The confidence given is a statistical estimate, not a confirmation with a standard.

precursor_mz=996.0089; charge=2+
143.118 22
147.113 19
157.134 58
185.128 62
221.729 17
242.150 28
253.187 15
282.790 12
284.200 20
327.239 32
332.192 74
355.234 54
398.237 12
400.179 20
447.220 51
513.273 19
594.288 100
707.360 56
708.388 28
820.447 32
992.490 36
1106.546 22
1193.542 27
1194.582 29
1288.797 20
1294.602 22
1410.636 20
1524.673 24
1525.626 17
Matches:
* AIIGLNDTSNGDIIFDGQK (0.99)
Formula: C86H139N23O31 | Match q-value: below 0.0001 | Protein match: Oligopeptide transport ATP-binding protein AmiF (amiF, P18766) | Position in protein: 54-72 | Organism: Streptococcus pneumoniae | Observed mass: 1990.003 Da | Order taken from the database: A1-I2, I3-G4, L5-D7, T8-S9, G11-D12, G17-Q18
Marked peaks: y1+ (147.11) | a2+ (157.13) | b2+ (185.13) | a4+ (327.24) | y3+ (332.19) | b4+ (355.23) | IGLN internal (398.24) | GLND internal (400.18) | y4+ (447.22) | y5+ (594.29) | y6+ (707.36) | y7+ (820.45) | y9+ (992.49) | y10+ (1106.55) | y12+ (1294.60)

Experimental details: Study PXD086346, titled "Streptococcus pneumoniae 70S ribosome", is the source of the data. The sample under study is from Streptococcus pneumoniae TIGR4. Conditions of this sample: strain: TIGR4; material: purified 70S ribosome; genotype: wild type; extract: in-gel trypsin digest, three gel slices. Digestion was done with trypsin. The data come from Q Exactive HF.